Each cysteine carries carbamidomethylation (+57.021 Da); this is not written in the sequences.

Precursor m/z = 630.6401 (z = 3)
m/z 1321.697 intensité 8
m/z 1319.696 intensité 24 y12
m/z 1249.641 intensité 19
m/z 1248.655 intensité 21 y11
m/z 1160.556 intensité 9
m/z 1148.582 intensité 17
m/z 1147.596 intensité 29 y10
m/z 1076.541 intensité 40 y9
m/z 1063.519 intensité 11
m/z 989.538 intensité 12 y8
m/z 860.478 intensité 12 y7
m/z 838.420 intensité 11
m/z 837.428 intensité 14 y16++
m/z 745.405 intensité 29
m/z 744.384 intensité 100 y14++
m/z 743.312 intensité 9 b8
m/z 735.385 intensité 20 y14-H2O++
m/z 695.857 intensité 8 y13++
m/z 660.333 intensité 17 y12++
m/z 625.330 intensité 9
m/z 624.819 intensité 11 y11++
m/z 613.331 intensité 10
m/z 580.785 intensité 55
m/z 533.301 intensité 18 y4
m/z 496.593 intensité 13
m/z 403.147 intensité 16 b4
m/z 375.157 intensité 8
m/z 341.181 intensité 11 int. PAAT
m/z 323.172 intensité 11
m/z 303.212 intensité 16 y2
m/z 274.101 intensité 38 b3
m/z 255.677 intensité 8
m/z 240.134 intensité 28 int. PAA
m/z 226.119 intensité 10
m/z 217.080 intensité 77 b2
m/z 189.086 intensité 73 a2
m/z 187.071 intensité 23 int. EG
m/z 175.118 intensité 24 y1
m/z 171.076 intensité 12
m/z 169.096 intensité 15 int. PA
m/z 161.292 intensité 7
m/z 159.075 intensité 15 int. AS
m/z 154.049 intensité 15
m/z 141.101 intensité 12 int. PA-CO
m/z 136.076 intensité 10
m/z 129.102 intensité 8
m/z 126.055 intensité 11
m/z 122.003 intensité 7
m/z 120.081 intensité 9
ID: SEGEPAATASEDLVTEKR
Confidence: 99%
Modifications: none | Formula: C77H128N22O33 | Precursor error: -1.6 ppm | Matched intensity: 69% | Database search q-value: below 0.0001 | Protein match: Uncharacterized RING finger protein C32D5.10 (C32D5.10, Q09268) | Precursor neutral mass: 1888.898 Da | Order taken from the database: S1-E2, D12-V14, T15-E16

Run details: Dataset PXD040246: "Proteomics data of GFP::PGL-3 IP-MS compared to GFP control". Taxon: Caenorhabditis elegans. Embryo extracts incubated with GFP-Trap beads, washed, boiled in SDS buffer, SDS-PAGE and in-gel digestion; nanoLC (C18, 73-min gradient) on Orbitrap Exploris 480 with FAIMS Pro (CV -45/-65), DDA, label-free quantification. Sample details: material: embryos; treatment: heat stress (26 °C); extract: GFP-Trap immunoprecipitation. Protease for the digest: trypsin. Tandem mass spectra were obtained on Orbitrap Exploris 480 by means of HCD fragmentation.